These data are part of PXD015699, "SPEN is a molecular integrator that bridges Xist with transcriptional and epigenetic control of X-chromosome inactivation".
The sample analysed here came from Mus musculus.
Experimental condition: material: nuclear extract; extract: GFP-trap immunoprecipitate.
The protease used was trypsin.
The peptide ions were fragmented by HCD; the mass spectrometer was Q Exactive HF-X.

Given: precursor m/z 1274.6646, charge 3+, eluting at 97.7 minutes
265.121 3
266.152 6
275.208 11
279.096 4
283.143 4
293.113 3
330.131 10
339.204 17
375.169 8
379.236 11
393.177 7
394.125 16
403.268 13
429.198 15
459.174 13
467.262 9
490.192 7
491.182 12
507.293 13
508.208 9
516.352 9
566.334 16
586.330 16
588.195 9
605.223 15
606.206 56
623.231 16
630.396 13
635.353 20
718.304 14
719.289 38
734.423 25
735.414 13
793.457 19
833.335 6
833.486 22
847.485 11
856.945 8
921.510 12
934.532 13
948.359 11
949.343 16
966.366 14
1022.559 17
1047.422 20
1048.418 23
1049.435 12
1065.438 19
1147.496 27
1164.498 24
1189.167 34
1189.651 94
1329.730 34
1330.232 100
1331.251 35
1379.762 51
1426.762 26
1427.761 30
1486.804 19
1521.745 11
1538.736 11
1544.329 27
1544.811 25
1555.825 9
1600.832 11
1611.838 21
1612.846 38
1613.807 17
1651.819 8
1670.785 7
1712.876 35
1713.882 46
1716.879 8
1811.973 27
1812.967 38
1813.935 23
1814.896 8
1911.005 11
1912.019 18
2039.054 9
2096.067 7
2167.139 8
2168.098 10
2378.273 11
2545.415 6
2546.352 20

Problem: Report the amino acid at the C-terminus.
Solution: Lysine (K).

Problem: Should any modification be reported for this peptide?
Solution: None.

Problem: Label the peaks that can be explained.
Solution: 275.208 y2 +KK, 403.268 y3 +Q, 516.352 y4 +I, 630.396 y5 +N, 793.457 y6 +Y, 921.510 y7 +Q, 1022.559 y8 +T, 1426.762 y12, 1611.838 y14 +GQ, 1712.876 y15 +T, 856.945 y15^2, 1811.973 y16 +V, 1911.005 y17 +V, 2039.054 y18 +Q, 2167.139 y19 +Q, 1189.167 y21^2 +PI, 2545.415 y23 +PA, 1329.730 y24^2 +I, 393.177 b3 +QTY, 508.208 b4 +D, 623.231 b5 +D, 966.366 b8 +IDD, 1065.438 b9 +V, 1164.498 b10 +V, 375.169 b3-H2O, 490.192 b4-H2O, 491.182 b4-NH3, 605.223 b5-H2O, 606.206 b5-NH3, 718.304 b6-H2O, 719.289 b6-NH3, 833.335 b7-H2O, 948.359 b8-H2O, 949.343 b8-NH3, 1047.422 b9-H2O, 1048.418 b9-NH3, 1147.496 b10-NH3, 266.152 PAP internal, 279.096 YD internal, 330.131 DDV internal, 339.204 PIQ internal, 379.236 IPAP internal, 394.125 YDD internal, 429.198 DDVV internal, 459.174 DDID internal, 467.262 PIQQ internal, 507.293 PAPIQ internal, 635.353 PAPIQQ internal, 1330.232 y24^2+i, 1427.761 y12+i, 1612.846 y14+i, 1713.882 y15+i, 1812.967 y16+i, 1912.019 y17+i

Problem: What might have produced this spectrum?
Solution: QTYDDIDDVVIPAPIQQVVTGQSGLFTQYNIQKK
Conf.: good